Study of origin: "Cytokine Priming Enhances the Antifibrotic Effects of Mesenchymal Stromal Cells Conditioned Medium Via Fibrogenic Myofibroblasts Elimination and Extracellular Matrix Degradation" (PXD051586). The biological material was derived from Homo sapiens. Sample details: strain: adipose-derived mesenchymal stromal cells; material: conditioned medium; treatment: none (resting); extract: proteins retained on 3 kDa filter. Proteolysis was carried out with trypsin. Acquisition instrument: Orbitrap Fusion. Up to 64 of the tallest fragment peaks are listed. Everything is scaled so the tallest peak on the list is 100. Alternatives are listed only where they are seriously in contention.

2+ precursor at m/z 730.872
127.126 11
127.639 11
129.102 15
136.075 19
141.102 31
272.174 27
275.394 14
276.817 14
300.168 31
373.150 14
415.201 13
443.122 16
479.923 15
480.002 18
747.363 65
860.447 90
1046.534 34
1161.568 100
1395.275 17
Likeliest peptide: IWDSVLSNEEIR (probable, 90%)
Mods: none
Backbone bonds with an ion: 4 of 11
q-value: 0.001
Protein: Pentraxin-related protein PTX3 (PTX3, P26022)
Residues: 338-349
Species: Homo sapiens
Matched peaks: {"a2": 272.174, "b2": 300.168, "b3": 415.201, "y6": 747.363, "y7": 860.447, "y9": 1046.534, "y10": 1161.568}